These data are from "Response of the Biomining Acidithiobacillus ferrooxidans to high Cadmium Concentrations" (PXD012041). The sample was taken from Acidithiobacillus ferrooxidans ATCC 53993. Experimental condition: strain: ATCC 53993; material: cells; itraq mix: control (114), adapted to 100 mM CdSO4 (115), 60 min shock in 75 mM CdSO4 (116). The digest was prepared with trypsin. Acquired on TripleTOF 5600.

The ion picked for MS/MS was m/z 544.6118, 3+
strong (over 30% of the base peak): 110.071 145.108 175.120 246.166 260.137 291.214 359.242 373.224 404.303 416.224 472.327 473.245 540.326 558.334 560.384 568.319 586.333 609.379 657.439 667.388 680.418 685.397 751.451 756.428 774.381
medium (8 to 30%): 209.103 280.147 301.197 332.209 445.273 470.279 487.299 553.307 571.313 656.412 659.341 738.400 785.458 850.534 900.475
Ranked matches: {"(+144.10)-DIPTPDESM(+15.99)VVIR": "90%"}
PTMs: an iTRAQ 4-plex tag on the N-terminus and oxidation on M9; Formula: C67[13C]3H118N17[15N]O24S; Precursor mass error: -13.6 ppm; Bonds covered: 5 of 12; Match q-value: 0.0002; Neutral mass: 1630.814 Da
Interpreted peaks: 175.120 y1; 260.137 b1; 373.224 b2; 416.224 y7-H2O^2; 470.279 b3; 553.307 b4-H2O; 571.313 b4; 656.412 y6-CH4SO; 785.458 y7-CH4SO